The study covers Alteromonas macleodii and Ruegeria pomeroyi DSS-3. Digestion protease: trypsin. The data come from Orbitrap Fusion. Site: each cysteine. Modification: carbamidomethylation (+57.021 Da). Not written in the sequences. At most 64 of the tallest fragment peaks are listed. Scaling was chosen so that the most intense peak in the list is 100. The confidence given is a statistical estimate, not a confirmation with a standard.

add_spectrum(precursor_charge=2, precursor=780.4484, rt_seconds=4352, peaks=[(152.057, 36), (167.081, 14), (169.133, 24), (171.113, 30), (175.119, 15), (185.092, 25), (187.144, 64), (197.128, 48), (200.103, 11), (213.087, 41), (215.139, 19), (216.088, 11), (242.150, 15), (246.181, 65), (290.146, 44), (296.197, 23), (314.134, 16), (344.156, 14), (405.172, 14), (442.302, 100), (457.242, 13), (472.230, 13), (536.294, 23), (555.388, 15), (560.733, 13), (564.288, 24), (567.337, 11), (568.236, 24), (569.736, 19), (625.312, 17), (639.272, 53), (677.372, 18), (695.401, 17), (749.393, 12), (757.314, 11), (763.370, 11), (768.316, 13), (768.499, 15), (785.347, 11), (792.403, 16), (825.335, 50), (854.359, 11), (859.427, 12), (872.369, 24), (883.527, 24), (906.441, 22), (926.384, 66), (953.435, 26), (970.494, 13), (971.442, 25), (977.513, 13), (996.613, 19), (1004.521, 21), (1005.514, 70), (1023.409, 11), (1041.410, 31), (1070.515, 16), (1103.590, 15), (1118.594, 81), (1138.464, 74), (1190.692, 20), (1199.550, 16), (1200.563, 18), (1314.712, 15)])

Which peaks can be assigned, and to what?
y2+: 246.181
y4+: 442.302
y5+: 555.388
y8+: 768.499
y9+: 883.527
y10+: 996.613
y11++: 567.337
y12+: 1190.692
y14++: 695.401
b2+: 171.113
b3+: 242.150
b6+: 564.288
b7+: 677.372
b8+: 792.403
b10+: 906.441
b11+: 1005.514
b12+: 1118.594
b14+: 1314.712
a6+: 536.294
a11+: 977.513
int. PVV: 296.197

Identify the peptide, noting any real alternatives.
AVAQGHLDGGVLPVVK (prob. 0.99)

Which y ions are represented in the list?
y2, y4, y5, y8, y9, y10, y11, y12 and y14.

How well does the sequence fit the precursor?
The deviation from the calculated m/z of 780.4488 is -0.6 ppm.

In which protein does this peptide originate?
beta-N-acetylhexosaminidase (SPO2502, Q5LQI8, Ruegeria pomeroyi), residues 152 to 167.

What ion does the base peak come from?
At m/z 442.302: y4+, corresponding to the last 4 residues (PVVK), charge 1+.